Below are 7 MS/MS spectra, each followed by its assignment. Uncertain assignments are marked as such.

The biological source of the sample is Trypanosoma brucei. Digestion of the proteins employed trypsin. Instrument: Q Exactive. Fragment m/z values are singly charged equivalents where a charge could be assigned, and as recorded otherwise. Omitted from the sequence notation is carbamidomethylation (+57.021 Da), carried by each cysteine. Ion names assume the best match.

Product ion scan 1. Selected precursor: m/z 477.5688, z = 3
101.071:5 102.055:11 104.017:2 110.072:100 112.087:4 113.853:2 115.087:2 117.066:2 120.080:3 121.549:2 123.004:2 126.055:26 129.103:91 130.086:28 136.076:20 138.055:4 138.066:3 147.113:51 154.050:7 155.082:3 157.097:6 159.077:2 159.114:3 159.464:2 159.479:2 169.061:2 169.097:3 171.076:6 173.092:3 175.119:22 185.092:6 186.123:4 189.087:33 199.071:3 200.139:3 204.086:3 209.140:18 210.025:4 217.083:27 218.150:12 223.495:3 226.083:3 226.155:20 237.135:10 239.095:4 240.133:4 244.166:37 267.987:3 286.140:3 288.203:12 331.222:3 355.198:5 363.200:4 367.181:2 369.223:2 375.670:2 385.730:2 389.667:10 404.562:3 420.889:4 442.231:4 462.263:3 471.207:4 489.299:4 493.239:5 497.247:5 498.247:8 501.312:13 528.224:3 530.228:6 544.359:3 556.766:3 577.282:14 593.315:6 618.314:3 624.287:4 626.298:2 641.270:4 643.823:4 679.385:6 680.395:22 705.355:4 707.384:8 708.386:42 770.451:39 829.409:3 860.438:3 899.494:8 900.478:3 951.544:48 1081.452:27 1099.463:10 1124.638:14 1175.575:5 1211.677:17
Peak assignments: 101.07 = Imm-Q | 102.06 = Imm-E | 110.07 = Imm-H | 129.10 = y1-H2O | 130.09 = y1-NH3 | 136.08 = Imm-Y | 147.11 = y1 | 200.14 = y2-H2O | 209.14 = a2 | 218.15 = y2 | 237.14 = b2 | 389.67 = b6^2 | 489.30 = y5 | 641.27 = b5 | 1081.45 = b9-H2O | 1099.46 = b9
Top hit: HVM(ox)EQHYGTIAK isolated at M+1, 0.99

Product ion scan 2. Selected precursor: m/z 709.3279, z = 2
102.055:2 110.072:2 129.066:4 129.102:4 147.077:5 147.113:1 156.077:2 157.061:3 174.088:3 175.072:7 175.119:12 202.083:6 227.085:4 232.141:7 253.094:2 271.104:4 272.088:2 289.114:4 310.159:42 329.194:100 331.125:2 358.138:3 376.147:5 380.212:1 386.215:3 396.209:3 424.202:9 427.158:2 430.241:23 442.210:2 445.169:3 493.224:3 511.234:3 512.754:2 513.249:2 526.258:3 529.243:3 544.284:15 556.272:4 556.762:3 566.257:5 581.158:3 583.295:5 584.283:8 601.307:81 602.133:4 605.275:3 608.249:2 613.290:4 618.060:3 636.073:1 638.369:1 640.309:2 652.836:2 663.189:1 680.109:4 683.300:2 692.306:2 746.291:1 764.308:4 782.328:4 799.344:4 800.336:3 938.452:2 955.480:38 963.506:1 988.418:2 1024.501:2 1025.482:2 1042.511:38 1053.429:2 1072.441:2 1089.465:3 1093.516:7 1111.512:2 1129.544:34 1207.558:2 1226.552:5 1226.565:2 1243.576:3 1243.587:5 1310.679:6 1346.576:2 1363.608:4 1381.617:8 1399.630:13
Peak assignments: 147.08 = a2 | 157.06 = b2-H2O | 174.09 = internal-SN-CO | 175.07 = b2 | 175.12 = y1 | 202.08 = internal-SN | 232.14 = y2 | 271.10 = b3-H2O | 272.09 = b3-NH3 | 289.11 = b3 | 329.19 = y3 | 358.14 = b4-H2O | 376.15 = b4 | 424.20 = internal-SK(bio)-H2O | 430.24 = y4 | 442.21 = internal-SK(bio) | 445.17 = b5-H2O | 511.23 = internal-SSK(bio)-H2O | 512.75 = y8-H2O^2 | 513.25 = y8-NH3^2 | 529.24 = internal-SSK(bio) | 544.28 = y5 | 556.27 = y9-H2O^2 | 556.76 = y9-NH3^2 | 583.30 = y6-H2O | 584.28 = y6-NH3 | 601.31 = y6 | 613.29 = y10-H2O^2 | 799.34 = b6-H2O | 938.45 = y7-NH3 | 955.48 = y7 | 988.42 = b8 | 1024.50 = y8-H2O | 1025.48 = y8-NH3 | 1042.51 = y8 | 1072.44 = b9-NH3 | 1089.47 = b9 | 1129.54 = y9 | 1226.55 = y10-NH3 | 1243.59 = y10
Top hit: SSNSSK(bio)GNTPGR, 0.90

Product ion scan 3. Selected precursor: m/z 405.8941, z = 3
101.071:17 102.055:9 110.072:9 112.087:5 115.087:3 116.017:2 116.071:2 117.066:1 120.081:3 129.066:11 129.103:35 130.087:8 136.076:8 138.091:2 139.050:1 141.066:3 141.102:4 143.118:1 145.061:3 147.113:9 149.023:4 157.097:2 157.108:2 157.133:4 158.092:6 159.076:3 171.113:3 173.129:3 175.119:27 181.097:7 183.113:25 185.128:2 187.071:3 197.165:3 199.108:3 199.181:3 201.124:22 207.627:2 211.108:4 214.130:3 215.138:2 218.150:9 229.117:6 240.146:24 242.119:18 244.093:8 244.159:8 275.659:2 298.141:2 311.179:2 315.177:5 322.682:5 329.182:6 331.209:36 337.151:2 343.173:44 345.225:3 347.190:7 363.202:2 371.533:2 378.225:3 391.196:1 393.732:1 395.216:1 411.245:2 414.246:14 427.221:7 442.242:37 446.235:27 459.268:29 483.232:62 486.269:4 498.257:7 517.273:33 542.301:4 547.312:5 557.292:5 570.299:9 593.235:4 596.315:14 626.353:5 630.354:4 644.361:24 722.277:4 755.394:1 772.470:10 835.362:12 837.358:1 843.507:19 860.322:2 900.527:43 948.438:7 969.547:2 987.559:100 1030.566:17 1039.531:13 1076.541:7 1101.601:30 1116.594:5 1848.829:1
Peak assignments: 101.07 = Imm-Q | 102.06 = Imm-E | 112.09 = Imm-R-NH3 | 129.10 = y1-H2O | 130.09 = y1-NH3 | 147.11 = y1 | 201.12 = y2-NH3 | 214.13 = b2 | 218.15 = y2 | 315.18 = a3 | 322.68 = y6^2 | 329.18 = y3-H2O | 343.17 = b3 | 347.19 = y3 | 414.25 = a4 | 427.22 = internal-PTVE | 442.24 = b4 | 498.26 = internal-PTVEA | 542.30 = a5 | 547.31 = y5 | 570.30 = b5 | 626.35 = y6-H2O | 644.36 = y6 | 755.39 = y7-NH3
Top hit: RGEVQPTVEAK isolated at M+2, 0.90

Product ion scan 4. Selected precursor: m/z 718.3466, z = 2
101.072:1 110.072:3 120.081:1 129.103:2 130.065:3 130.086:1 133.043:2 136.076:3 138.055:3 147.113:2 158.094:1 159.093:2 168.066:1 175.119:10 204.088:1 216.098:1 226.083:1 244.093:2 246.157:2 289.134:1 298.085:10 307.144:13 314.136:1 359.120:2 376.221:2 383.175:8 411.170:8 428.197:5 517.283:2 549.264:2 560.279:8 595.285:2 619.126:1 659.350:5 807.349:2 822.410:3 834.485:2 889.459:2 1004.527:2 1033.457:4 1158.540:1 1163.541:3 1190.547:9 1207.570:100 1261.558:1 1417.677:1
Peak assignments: 129.10 = y1-H2O | 130.09 = y1-NH3 | 133.04 = Imm-C(cam) | 147.11 = y1 | 216.10 = a2 | 226.08 = b2-H2O | 244.09 = b2 | 359.12 = b3 | 376.22 = y4 | 1004.53 = y11
Top hit: NEDAGGGAICIAGTK isolated at M+2, 0.70; IDPFREETTGDR, 0.05; anything else, 0.25

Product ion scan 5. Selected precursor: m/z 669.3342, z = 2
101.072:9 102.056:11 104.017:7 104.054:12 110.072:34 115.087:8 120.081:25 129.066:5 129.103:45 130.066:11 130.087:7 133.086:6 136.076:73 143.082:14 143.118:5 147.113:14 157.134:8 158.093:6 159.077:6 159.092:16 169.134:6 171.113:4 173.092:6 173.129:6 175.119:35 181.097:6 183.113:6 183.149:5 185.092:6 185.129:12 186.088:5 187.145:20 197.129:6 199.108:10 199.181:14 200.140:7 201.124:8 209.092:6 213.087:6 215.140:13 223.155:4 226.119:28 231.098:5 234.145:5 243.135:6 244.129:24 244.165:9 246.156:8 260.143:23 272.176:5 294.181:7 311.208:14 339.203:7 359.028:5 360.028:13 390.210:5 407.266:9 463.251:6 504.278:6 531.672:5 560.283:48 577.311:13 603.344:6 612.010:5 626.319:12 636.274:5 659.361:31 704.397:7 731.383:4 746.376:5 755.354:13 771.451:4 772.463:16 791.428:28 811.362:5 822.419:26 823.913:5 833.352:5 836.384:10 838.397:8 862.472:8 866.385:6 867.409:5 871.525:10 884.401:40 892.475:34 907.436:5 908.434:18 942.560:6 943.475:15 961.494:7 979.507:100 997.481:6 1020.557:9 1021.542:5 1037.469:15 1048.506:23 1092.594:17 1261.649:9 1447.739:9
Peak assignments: 102.06 = a1 | 129.10 = y1-H2O | 130.09 = y1-NH3 | 136.08 = Imm-Y | 147.11 = y1 | 199.11 = a2 | 209.09 = b2-H2O | 234.15 = y2 | 463.25 = y5 | 626.32 = y6 | 755.35 = y7 | 866.39 = y8-H2O | 884.40 = y8 | 997.48 = y9
Top hit: EPLIEEYGTASK isolated at M+1, 0.95

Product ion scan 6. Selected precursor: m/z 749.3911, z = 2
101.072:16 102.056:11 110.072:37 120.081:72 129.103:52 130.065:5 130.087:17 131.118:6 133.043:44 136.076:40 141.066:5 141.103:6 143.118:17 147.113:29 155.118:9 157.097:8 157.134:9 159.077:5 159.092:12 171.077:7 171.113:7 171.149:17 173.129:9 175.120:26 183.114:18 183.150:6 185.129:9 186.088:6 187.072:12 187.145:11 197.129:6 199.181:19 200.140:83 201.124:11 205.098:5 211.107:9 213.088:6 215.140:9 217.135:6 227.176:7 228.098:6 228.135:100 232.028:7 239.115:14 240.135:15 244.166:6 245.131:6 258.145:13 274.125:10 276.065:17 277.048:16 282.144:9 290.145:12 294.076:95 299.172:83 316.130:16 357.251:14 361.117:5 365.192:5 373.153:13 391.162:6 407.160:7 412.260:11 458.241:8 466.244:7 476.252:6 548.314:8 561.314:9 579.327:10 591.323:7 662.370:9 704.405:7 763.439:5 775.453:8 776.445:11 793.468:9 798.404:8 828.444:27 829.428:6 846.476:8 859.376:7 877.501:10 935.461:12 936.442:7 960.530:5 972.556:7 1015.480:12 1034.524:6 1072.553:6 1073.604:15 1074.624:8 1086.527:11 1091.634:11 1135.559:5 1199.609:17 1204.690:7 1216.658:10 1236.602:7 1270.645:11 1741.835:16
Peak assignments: 110.07 = Imm-H | 133.04 = Imm-C(cam) | 200.14 = a2 | 211.11 = b2-NH3 | 228.14 = b2 | 276.07 = y2-H2O | 282.14 = b3-NH3 | 294.08 = y2 | 299.17 = b3 | 365.19 = internal-AGVH | 407.16 = y3 | 412.26 = b4 | 776.45 = b8 | 877.50 = b9 | 972.56 = b10-H2O | 1015.48 = y9 | 1073.60 = b11-H2O | 1086.53 = y10 | 1091.63 = b11 | 1199.61 = y11 | 1204.69 = b12 | 1270.65 = y12
Top hit: NLALAGVHTITLCD, 0.99

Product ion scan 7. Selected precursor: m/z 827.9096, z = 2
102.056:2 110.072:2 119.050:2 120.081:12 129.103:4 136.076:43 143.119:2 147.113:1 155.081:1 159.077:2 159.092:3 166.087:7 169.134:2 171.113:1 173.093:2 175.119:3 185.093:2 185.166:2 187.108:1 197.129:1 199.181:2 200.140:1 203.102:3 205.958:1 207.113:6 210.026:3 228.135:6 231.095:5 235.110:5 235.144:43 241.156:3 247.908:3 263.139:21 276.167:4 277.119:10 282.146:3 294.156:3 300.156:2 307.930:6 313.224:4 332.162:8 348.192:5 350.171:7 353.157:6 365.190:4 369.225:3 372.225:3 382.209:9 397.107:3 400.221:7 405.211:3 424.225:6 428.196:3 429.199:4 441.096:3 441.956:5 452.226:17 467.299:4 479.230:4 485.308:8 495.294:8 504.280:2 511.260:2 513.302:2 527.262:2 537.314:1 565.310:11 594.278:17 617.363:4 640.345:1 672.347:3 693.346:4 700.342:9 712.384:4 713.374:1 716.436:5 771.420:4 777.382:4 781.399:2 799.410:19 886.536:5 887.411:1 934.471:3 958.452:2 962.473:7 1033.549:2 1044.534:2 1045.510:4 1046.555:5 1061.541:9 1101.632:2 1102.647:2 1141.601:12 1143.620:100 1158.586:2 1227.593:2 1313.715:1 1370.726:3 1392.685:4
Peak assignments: 102.06 = Imm-E | 110.07 = Imm-H | 120.08 = Imm-F | 136.08 = Imm-Y | 166.09 = y1 | 235.14 = a2 | 263.14 = b2 | 277.12 = y2-H2O | 282.15 = internal-PTT-H2O | 294.16 = internal-GHV | 300.16 = internal-PTT | 332.16 = b3-H2O | 348.19 = internal-SFL | 350.17 = b3 | 353.16 = internal-SAGH | 365.19 = internal-AGHV | 429.20 = internal-PTTE | 479.23 = b4-H2O | 594.28 = y5 | 693.35 = y6 | 962.47 = b9 | 1033.55 = a10 | 1061.54 = b10 | 1158.59 = b11 | 1392.69 = y13
Top hit: YVSFLSAGHVPTTEF, 0.99